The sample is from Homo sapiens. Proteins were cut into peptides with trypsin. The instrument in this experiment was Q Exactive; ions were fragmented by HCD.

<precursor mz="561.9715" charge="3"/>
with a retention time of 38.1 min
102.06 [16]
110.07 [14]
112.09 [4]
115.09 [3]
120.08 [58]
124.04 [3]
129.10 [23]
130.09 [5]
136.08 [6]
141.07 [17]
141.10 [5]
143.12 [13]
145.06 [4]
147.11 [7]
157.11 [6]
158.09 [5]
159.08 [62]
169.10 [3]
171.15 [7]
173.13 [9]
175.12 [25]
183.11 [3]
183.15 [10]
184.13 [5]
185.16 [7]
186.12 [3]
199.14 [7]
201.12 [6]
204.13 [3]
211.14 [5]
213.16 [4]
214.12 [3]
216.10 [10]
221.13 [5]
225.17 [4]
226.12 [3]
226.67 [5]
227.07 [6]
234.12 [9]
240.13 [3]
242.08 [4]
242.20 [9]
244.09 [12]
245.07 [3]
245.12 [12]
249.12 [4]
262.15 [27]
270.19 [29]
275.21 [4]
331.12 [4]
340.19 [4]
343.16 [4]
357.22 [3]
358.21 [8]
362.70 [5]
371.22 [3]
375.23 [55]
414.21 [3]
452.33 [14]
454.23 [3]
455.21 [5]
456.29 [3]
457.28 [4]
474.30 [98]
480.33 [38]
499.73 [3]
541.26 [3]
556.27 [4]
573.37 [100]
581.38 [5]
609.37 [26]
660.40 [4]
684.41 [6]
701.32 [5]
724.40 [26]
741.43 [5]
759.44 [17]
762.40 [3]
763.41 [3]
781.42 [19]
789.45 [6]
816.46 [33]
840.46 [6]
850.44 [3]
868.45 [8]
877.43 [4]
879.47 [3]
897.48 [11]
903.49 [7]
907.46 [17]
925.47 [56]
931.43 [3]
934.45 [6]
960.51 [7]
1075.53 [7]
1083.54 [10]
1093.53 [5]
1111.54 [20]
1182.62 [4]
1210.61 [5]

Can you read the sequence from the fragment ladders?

With m/z 561.9715 and charge 3+, the precursor has a neutral mass of 1682.893 Da.

Beginning at water plus a proton (19.018), read the y ions from the C-terminus:
y1 175.12: +156.10 = R
y2 262.15: +87.03 = S
y3 375.23: +113.08 = L/I
y4 474.30: +99.07 = V
y5 573.37: +99.07 = V
y6 759.44: +186.07 = E(+57.02)
y7 816.46: +57.02 = G
y8 903.49: +87.03 = S
y9 960.51: +57.02 = G
y10 1075.53: +115.02 = D
Between the last y ion and the whole peptide (MH+): 608.37 = a gap, left open

Take a proton (1.007) as the start and read the b series from the N-terminus:
b2 270.19: +269.18 = a gap, perhaps L/I + R
b4 480.33: +210.14 = a gap, perhaps L/I + P
b5 609.37: +129.04 = E
b6 724.40: +115.03 = D
b7 781.42: +57.02 = G
b8 868.45: +87.03 = S
b9 925.47: +57.02 = G
b10 1111.54: +186.07 = E(+57.02)
b11 1210.61: +99.07 = V

From these steps alone: <269.18><210.14>EDGSGE(+57.02)VVLSR. Read L as L or I.

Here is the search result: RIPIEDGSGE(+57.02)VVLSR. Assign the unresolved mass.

RI accounts for the 269.18 gap (calc. 269.185).
PI accounts for the 210.14 gap (calc. 210.137).
Total: 1682.895 Da calculated, 1682.893 Da from the precursor.

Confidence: very likely, 90%
Peak labels: 175.12 (y1); 262.15 (y2); 375.23 (y3); 474.30 (y4); 573.37 (y5); 759.44 (y6); 816.46 (y7); 903.49 (y8); 960.51 (y9); 1075.53 (y10); 270.19 (b2); 184.13 (b3++); 480.33 (b4); 609.37 (b5); 724.40 (b6); 362.70 (b6++); 781.42 (b7); 868.45 (b8); 925.47 (b9); 1111.54 (b10); 556.27 (b10++); 1210.61 (b11); 157.11 (y1-H2O); 158.09 (y1-NH3); 245.12 (y2-NH3); 357.22 (y3-H2O); 358.21 (y3-NH3); 456.29 (y4-H2O); 457.28 (y4-NH3); 741.43 (y6-H2O); 371.22 (y6-H2O++); 763.41 (b7-H2O); 850.44 (b8-H2O); 907.46 (b9-H2O); 454.23 (b9-H2O++); 1093.53 (b10-H2O); 242.20 (a2); 452.33 (a4); 581.38 (a5); 840.46 (a8); 897.48 (a9); 1083.54 (a10); 1182.62 (a11); 145.06 (internal-GS); 171.15 (internal-VV-CO); 173.13 (internal-LS-CO); 183.11 (internal-LS-H2O); 183.15 (internal-IP-CO); 185.16 (internal-VL-CO); 199.14 (internal-VV); 201.12 (internal-LS); 211.14 (internal-IP); 213.16 (internal-VL); 216.10 (internal-GE(+57.02)-CO); 244.09 (internal-GE(+57.02)); 331.12 (internal-SGE(+57.02)); 340.19 (internal-PIE); 343.16 (internal-GE(+57.02)V); 455.21 (internal-PIED); 102.06 (Imm-E); 112.09 (Imm-R-NH3)